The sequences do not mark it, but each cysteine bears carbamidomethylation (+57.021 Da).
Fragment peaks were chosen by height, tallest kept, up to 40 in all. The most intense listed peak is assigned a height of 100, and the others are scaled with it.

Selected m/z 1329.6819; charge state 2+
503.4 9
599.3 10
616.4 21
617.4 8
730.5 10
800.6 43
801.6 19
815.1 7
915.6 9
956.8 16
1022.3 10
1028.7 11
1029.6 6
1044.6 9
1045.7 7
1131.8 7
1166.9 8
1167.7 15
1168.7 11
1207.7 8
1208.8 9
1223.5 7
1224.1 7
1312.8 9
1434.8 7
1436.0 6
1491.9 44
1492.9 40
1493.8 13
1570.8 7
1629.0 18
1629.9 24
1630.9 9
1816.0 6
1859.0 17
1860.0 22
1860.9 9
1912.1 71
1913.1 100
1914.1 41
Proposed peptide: NVLAAFMPWHGLNYEDAIIISQR - confident, 99%
Mods: none
Elemental formula: C122H184N32O33S
Theoretical neutral mass: 2657.3424 Da
Precursor error: +2.6 ppm
Intensity explained: 61%
Backbone bonds with an ion: 10 of 22
Protein: DNA-directed RNA polymerase subunit beta (rpoB, U1GE03)
Matched peaks:
y4: 503.4
y7: 800.6
y8: 915.6
y9: 1044.6
y10: 1207.7
y13: 1491.9
y14: 1629.0
y14++: 815.1
y16: 1912.1
y20++: 1166.9
y21++: 1223.5
b10: 1167.7
b16: 1859.0
b6-NH3: 599.3
b7-NH3: 730.5
b6 or y5: 616.4
y16++ or b17-H2O++: 956.8
y17++ or b18++: 1022.3
y7 13C: 801.6
y9 13C: 1045.7
b10 13C: 1168.7
y13 13C: 1492.9
b16 13C: 1860.0

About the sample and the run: Biological source: Cutibacterium granulosum DSM 20700. Digestion of the proteins employed trypsin. Run on Orbitrap Fusion Lumos, fragmented with CID. Expect fragment mass errors of up to 0.5 m/z.